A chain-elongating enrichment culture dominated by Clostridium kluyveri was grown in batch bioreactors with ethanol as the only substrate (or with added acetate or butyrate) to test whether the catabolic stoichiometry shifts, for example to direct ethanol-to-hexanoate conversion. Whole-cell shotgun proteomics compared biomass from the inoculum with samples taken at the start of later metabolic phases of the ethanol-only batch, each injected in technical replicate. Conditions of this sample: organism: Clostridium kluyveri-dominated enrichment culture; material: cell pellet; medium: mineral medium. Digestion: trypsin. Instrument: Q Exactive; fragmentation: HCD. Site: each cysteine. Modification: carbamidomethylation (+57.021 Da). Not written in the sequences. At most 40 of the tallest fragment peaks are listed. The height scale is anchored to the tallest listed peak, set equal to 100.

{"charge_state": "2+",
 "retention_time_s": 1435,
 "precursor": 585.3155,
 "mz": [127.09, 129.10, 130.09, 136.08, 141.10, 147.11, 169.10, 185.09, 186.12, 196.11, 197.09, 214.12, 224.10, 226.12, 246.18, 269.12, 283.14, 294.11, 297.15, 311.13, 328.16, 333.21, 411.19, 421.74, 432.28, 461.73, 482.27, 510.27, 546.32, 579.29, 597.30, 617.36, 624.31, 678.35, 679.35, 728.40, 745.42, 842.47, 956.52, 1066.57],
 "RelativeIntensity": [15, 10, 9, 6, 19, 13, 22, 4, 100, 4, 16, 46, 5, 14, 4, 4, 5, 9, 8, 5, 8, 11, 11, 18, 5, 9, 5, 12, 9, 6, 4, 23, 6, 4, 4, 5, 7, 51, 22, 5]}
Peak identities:
147.11: y1 +K
246.18: y2 +V
333.21: y3 +S
432.28: y4 +V
546.32: y5 +N
617.36: y6 +A
745.42: y7 +Q
842.47: y8 +P
421.74: y8²⁺
956.52: y9 +N
214.12: b2 +NV
328.16: b3 +N
624.31: b6 +PQA
129.10: y1-H2O
130.09: y1-NH3
728.40: y7-NH3
196.11: b2-H2O
197.09: b2-NH3
311.13: b3-NH3
186.12: a2
226.12: int PQ
297.15: int PQA
411.19: int NPQA
510.27: int PQANV
597.30: int PQANVS
Suggested sequence: NVNPQANVSVK
Probability: 99%
Modifications: none | Precursor mass error: -3.1 ppm | Explained intensity: 77% | Backbone bonds with an ion: 9 of 10 | Precursor neutral mass: 1168.616 Da | Order taken from the database: N1-V2